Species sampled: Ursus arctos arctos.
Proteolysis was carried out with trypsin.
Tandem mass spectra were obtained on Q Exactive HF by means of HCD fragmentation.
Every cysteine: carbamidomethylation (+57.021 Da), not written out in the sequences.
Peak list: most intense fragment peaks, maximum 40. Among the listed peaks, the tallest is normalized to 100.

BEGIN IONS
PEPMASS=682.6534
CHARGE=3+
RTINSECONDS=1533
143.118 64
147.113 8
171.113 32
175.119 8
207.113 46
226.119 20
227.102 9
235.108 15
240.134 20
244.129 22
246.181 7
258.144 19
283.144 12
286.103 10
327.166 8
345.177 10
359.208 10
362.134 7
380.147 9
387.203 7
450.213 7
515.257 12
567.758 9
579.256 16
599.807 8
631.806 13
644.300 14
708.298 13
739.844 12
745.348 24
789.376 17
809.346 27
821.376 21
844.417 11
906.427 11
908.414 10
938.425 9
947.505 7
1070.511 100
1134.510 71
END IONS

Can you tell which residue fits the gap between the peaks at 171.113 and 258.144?
Spacing 87.031 -> serine (S), residue mass 87.032.

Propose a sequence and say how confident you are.
GLSFYTDKPEVTEEQM(+15.99)R
Confidence: 99%

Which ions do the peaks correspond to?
{"a2+": 143.12, "b2+": 171.11, "y1+": 175.12, "internal SF-CO": 207.11, "internal PE": 227.10, "internal SF": 235.11, "b3-H2O+": 240.13, "internal DK": 244.13, "b3+": 258.14, "internal TDK-H2O": 327.17, "internal TDK": 345.18, "internal YTD-H2O": 362.13, "internal YTD": 380.15, "b4-H2O+": 387.20, "y3+": 450.21, "y4-CH4SO+": 515.26, "y9++": 567.76, "y4+": 579.26, "y10-CH4SO++": 599.81, "y10++": 631.81, "y5-CH4SO+": 644.30, "y5+": 708.30, "y12++": 739.84, "y6-CH4SO+": 745.35, "y13-CH4SO++": 789.38, "y6+": 809.35, "y13++": 821.38, "y7-CH4SO+": 844.42, "y15-CH4SO++": 906.43, "y7+": 908.41, "y15++": 938.43, "y9-CH4SO+": 1070.51, "y9+": 1134.51}

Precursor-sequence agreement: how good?
-1.4 ppm, based on a calculated m/z of 682.6543.

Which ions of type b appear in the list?
b2 and b3.

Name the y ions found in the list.
y1, y3, y4, y5, y6, y7, y9, y10, y12, y13 and y15.